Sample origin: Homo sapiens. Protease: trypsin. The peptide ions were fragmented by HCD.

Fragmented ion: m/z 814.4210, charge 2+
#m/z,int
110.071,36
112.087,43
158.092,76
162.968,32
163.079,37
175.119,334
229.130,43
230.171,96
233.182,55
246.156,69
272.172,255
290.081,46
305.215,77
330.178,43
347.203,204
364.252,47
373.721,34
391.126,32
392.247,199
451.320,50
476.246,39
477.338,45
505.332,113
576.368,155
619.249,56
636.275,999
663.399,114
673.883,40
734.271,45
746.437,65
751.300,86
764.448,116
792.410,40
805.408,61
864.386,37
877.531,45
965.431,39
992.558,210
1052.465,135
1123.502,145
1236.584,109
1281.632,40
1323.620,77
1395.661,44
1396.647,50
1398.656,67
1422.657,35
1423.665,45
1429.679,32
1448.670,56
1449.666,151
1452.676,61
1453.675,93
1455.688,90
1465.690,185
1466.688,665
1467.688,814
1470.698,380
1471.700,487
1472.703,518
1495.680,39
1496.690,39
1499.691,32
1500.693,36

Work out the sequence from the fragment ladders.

The precursor, m/z 814.4210 with charge state 2+, has neutral mass 1626.827 Da.

y series, reading in from the C-terminus, initial value water plus a proton (19.018):
y1 175.119: +156.101 = R
y2 246.156: +71.037 = A
y3 347.203: +101.047 = T
y4 476.246: +129.043 = E
y5 636.275: +160.029 = C(+57.02)
y6 751.300: +115.025 = D
y7 864.386: +113.086 = L/I
y8 965.431: +101.045 = T
y9 1052.465: +87.034 = S
y10 1123.502: +71.037 = A
y11 1236.584: +113.082 = L/I
Step from the last y ion to MH+: 391.25 = S with the terminal +304.21

The b-ion series, read from the N-terminus, with a start of 1.007 (one proton):
b1 392.247: +391.240 = S with the terminal +304.21
b2 505.332: +113.085 = L/I
b3 576.368: +71.036 = A
b4 663.399: +87.031 = S
b5 764.448: +101.049 = T
b6 877.531: +113.083 = L/I
b7 992.558: +115.027 = D
b9 1281.632: +289.074 = a gap that fits C(+57.02) + E (order open)
Whole peptide (MH+, less water) minus the last b ion: 328.19 = a stretch that the mass alone does not identify

Peptide: [+304.2071]-SLASTLDC[+57.0215]ETAR | calculated mass: 1626.821 Da. Note that the steps do not separate L from I.

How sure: very strong
Explained peaks:
636.275 → y5+
175.119 → y1+
992.558 → b7+
347.203 → y3+
392.247 → b1+
576.368 → b3+
1123.502 → y10+
1052.465 → y9+
764.448 → b5+
663.399 → b4+
505.332 → b2+
1236.584 → y11+
751.300 → y6+
305.215 → tag ion
158.092 → y1-NH3+
246.156 → y2+
746.437 → b5-H2O+
805.408 → p-H2O++
619.249 → y5-NH3+
364.252 → a1+
290.081 → C[+57.0215]E internal
877.531 → b6+
734.271 → y6-NH3+
477.338 → a2+
112.087 → R-NH3 immonium
330.178 → y3-NH3+
229.130 → y2-NH3+
1281.632 → b9+
965.431 → y8+
476.246 → y4+
864.386 → y7+
391.126 → C[+57.0215]ET internal